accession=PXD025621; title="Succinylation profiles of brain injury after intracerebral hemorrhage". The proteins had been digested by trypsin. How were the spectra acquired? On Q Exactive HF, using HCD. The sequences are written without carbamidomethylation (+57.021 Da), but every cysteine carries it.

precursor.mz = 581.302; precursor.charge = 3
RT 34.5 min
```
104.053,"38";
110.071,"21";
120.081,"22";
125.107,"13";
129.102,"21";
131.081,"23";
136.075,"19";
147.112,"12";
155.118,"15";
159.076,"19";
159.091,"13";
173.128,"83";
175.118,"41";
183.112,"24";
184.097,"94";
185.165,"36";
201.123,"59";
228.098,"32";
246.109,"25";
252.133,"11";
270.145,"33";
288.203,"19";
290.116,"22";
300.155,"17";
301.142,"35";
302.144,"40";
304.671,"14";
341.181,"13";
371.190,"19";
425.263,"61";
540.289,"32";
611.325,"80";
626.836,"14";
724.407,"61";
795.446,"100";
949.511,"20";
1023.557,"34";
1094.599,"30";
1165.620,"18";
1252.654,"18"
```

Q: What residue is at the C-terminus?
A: R, arginine.

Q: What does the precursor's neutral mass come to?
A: 1740.884 Da, found by subtracting 1.00728 from the m/z and multiplying the difference by 3.

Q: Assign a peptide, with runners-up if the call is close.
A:
  LSSAMSAAK[+100.0160]AIADHIR: high, 99%

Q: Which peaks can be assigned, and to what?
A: M immonium = 104.053 | H immonium = 110.071 | internal-SA-28 = 131.081 | internal-SA = 159.076 | a2 = 173.128 | y1 = 175.118 | b2-18 = 183.112 | b2 = 201.123 | internal-SSA-18 = 228.098 | internal-SSA = 246.109 | b3-18 = 270.145 | y2 = 288.203 | internal-SAM = 290.116 | internal-AK[+100.0160] = 300.155 | b4-18 = 341.181 | internal-AAK[+100.0160] = 371.190 | y3 = 425.263 | y4 = 540.289 | y5 = 611.325 | y11^2+ = 626.836 | y6 = 724.407 | y7 = 795.446 | y8 = 1023.557 | y9 = 1094.599 | y10 = 1165.620 | y11 = 1252.654